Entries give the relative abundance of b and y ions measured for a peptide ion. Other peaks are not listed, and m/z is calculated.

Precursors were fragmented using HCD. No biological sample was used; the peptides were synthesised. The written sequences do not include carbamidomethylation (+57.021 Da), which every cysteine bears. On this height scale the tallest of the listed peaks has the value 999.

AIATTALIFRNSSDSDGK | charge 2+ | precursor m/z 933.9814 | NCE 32
147.113 261 y1
185.128 771 b2
204.134 999 y2
256.166 408 b3
319.161 193 y3
357.213 200 b4
406.193 575 y4
458.261 180 b5
521.220 114 y5
529.298 293 b6
608.252 137 y6
613.294 49 y11²⁺
642.382 146 b7
669.836 56 y12²⁺
695.284 82 y7
705.355 183 y13²⁺
755.878 162 y14²⁺
806.402 572 y15²⁺
809.327 126 y8
841.921 797 y16²⁺
898.463 122 y17²⁺
965.428 210 y9
1058.636 69 b10
1112.497 685 y10
1172.679 63 b11
1225.581 584 y11
1338.665 538 y12
1409.702 481 y13
1461.770 477 b14
1510.750 489 y14
1548.802 62 b15
1611.797 257 y15
1663.829 488 b16
1682.834 312 y16
1720.850 105 b17

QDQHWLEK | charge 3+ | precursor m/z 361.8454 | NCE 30
147.113 999 y1
244.093 155 b2
276.155 625 y2
288.163 15 y4²⁺
356.692 275 y5²⁺
372.151 34 b3
389.239 591 y3
420.722 15 y6²⁺
469.212 36 b7²⁺
478.235 114 y7²⁺
509.210 56 b4
575.319 618 y4
695.290 14 b5
712.378 154 y5

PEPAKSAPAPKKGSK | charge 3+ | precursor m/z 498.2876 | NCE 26
147.113 12 y1
227.103 353 b2
291.166 10 y3
322.708 30 y6²⁺
341.182 26 b7²⁺
389.708 7 b8²⁺
395.193 8 b4
406.753 60 y8²⁺
425.227 36 b9²⁺
442.272 8 y9²⁺
485.788 22 y10²⁺
523.287 7 b5
549.835 30 y11²⁺
585.354 27 y12²⁺
633.880 999 y13²⁺
644.409 48 y6
673.875 10 b14²⁺
681.357 8 b7
698.401 55 y14²⁺
715.446 10 y7
812.499 53 y8
849.446 10 b9
883.536 8 y9
970.568 21 y10

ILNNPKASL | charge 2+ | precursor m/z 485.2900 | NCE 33
132.102 239 y1
219.134 133 y2
227.175 361 b2
290.171 11 y3
341.218 72 b3
372.206 78 y7²⁺
376.227 8 b7²⁺
418.266 120 y4
419.743 140 b8²⁺
428.748 845 y8²⁺
455.261 42 b4
515.319 999 y5
552.314 12 b5
629.362 198 y6
743.405 538 y7
751.446 54 b7
838.478 66 b8
856.489 283 y8

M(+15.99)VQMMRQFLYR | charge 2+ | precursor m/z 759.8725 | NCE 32
175.119 999 y1
247.111 141 b2
338.182 202 y2
375.170 184 b3
441.751 51 y6²⁺
451.266 160 y3
461.209 57 b7²⁺
534.743 51 b8²⁺
572.791 88 y8²⁺
598.335 191 y4
636.821 130 y9²⁺
686.355 297 y10²⁺
726.393 395 y5
793.352 58 b6
1068.479 82 b8
1181.563 118 b9
1344.626 106 b10

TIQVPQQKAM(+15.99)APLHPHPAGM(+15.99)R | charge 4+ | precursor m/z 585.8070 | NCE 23
215.139 225 b2
274.136 4 y5²⁺
343.198 237 b3
391.192 23 y7²⁺
442.266 115 b4
515.931 6 y14³⁺
547.266 18 y5
558.617 6 y15³⁺
564.790 15 y10²⁺
600.309 8 y11²⁺
601.303 19 y16³⁺
633.654 999 y17³⁺
666.677 269 y18³⁺
673.826 16 y12²⁺
709.363 829 y19³⁺
773.393 7 y14²⁺
780.422 8 b14²⁺
781.377 18 y7
837.422 7 y15²⁺
949.977 27 y17²⁺

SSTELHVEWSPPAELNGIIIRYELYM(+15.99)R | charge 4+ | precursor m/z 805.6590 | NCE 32
175.071 42 b2
175.119 104 y1
243.112 21 y3²⁺
405.162 12 b4
535.251 26 b9²⁺
578.767 33 b10²⁺
580.300 22 y8²⁺
598.302 34 y4
627.293 87 b11²⁺
636.842 38 y9²⁺
655.305 151 b6
656.352 147 y16³⁺
688.703 999 y17³⁺
693.384 16 y10²⁺
711.338 21 b13²⁺
721.895 103 y11²⁺
754.373 182 b7
778.916 136 y12²⁺
835.458 93 y13²⁺
883.416 170 b8
899.980 92 y14²⁺
901.464 21 y22³⁺
935.498 136 y15²⁺
984.025 515 y16²⁺
1032.551 159 y17²⁺
1069.495 72 b9
1076.067 48 y18²⁺
1156.527 218 b10